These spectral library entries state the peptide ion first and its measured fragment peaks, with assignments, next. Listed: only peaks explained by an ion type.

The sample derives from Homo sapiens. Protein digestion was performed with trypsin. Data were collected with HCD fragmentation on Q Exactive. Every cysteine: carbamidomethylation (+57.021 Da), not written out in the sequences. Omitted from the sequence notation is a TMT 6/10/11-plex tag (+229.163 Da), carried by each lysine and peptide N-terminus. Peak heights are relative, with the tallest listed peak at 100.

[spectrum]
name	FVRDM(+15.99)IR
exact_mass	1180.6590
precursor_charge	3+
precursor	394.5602
m/z,I,assignment
120.08,15,immonium F
158.09,14,y1-NH3+
175.12,51,y1+
230.17,60,cleaved tag
271.18,8,y2-NH3+
288.20,16,y2+
316.71,10,b3++
349.24,16,a1+
371.24,29,y3-CH4SO+
373.23,100,p-CH4SO+++
374.22,37,b4++
377.24,41,b1+
448.31,7,a2+
476.31,21,b2+
486.27,21,y4-CH4SO+
615.38,5,b3-NH3+
730.41,7,b4-NH3+
Assignment confidence: 0.99

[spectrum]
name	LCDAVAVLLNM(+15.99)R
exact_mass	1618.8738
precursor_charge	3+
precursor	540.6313
m/z,I,assignment
143.12,8,internal AV-CO
158.09,3,y1-NH3+
171.11,7,internal AV
175.12,11,y1+
185.16,4,internal VL-CO
199.18,5,internal LL-CO
213.16,2,internal VL
227.18,3,internal LL
228.13,3,internal LN
230.17,17,cleaved tag
258.16,5,y2-CH4SO+
284.20,3,internal AVL
315.26,6,a1+
341.22,2,internal LLN
343.25,13,b1+
372.20,18,y3-CH4SO+
436.20,10,y3+
475.29,1,a2+
485.28,45,y4-CH4SO+
503.28,9,b2+
549.28,17,y4+
598.37,45,y5-CH4SO+
618.31,100,b3+
661.35,6,a4+
662.36,10,y5+
689.35,80,b4+
697.44,22,y6-CH4SO+
760.42,11,a5+
768.47,27,y7-CH4SO+
788.42,41,b5+
831.46,3,a6+
832.47,5,y7+
859.45,36,b6+
930.53,1,a7+
958.52,6,b7+
Assignment confidence: 0.99